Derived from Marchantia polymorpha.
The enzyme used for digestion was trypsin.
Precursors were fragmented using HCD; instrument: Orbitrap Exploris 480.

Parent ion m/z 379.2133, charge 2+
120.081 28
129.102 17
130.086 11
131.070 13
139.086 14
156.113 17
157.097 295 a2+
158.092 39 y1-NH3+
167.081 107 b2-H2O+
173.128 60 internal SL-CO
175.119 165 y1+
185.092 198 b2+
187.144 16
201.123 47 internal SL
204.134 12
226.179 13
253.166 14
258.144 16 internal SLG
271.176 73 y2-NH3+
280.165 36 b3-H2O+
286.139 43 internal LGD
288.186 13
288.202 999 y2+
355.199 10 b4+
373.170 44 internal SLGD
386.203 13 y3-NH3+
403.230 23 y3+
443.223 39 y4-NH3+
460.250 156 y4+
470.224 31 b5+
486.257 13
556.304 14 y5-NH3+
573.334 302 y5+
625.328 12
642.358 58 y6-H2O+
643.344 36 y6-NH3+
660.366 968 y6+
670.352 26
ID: PSLGDLR
Est. probability: 0.99
Mass error: -1.3 ppm; Bond coverage: 6 of 6; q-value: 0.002; Neutral mass: 756.412 Da; Residues the ladder does not order: none